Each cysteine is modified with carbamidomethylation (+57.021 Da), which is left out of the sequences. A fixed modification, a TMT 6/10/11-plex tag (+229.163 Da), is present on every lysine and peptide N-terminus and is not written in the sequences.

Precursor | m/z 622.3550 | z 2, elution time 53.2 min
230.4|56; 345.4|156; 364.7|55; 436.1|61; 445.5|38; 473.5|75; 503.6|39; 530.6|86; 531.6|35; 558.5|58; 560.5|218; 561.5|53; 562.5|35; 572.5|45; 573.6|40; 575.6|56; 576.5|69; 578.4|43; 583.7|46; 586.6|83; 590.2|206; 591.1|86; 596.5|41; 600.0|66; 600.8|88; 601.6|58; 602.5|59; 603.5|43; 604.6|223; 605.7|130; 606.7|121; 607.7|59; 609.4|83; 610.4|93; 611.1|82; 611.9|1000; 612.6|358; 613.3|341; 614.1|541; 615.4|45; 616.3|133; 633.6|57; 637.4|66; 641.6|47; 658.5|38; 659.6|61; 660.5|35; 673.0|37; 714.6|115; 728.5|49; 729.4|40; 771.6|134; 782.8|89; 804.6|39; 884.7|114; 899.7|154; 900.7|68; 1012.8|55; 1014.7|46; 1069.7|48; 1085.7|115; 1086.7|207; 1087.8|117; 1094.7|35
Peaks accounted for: y5+ = 530.6, y6+ = 658.5, y8+ = 899.7, b1+ = 345.4, b3+ = 586.6, b4+ = 714.6, b6+ = 884.7, b7+ = 1012.8, b8+ = 1069.7, y6-NH3+ = 641.6, a2+ = 445.5, a3+ = 558.5, y7+ or b5+ = 771.6, p-H2O++ = 613.3, y5+ iso1 = 531.6, y8+ iso1 = 900.7
Likeliest peptide: DQIQGLQGR [99%]
PTMs: only the fixed ones
Calculated monoisotopic mass: 1242.6883 Da
Intensity explained: 23%
Backbone bonds with an ion: 6 of 8
From protein: Fibroleukin (Fgl2, P12804)
Species: Mus musculus
Measured neutral mass: 1242.695 Da
Residues the ladder does not order: Q2-I3, G5-L6

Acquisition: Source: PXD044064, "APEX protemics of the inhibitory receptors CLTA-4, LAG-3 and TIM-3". The biological source of the sample is Mus musculus. Sample conditions: strain: CL4 TCR transgenic BALB/c; material: CD8+ cytotoxic T cells; medium: IL-2 medium; extract: streptavidin pull-down of APEX2 biotinylated proteins. Protease: trypsin. Instrument = Orbitrap Fusion; fragmentation = CID. Fragment m/z values are accurate only to about 0.5.